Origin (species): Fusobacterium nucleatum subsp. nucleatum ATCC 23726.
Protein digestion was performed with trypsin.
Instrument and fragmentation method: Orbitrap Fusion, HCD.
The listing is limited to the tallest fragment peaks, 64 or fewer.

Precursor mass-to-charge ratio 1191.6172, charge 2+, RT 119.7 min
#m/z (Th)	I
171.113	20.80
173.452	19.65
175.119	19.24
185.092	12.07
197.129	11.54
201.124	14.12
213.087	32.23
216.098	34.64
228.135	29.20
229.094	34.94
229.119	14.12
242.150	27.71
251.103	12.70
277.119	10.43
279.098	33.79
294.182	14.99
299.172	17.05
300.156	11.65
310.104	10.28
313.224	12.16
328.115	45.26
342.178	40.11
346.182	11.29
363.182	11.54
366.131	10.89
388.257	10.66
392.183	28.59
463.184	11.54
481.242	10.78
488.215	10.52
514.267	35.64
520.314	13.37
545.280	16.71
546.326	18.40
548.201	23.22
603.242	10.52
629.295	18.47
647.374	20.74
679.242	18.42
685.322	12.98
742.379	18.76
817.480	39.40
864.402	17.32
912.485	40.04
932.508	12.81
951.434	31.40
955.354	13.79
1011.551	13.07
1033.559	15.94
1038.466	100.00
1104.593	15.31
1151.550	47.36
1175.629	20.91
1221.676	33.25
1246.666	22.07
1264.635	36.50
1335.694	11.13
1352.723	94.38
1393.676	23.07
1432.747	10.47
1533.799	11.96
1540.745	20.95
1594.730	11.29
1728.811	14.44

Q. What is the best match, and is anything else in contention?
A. YDIISGSLTWAAATN[Deamidated]GLTGTGAIK
Probability correct: 99%

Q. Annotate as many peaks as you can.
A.
ion	m/z
y4	388.257
y6	546.326
y7	647.374
y9	817.480
y10	932.508
y11	1033.559
y12	1104.593
y13	1175.629
y14	1246.666
y15	1432.747
y16	1533.799
b2	279.098
b3	392.183
y3-H2O	313.224
a2	251.103

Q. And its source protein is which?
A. Autotransporter beta-domain protein (HMPREF0397_1159, D5RD74), residues 1934 to 1957.

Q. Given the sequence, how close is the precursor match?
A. Expected m/z 1191.6130; deviation +3.5 ppm.

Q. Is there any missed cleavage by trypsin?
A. No missed cleavages.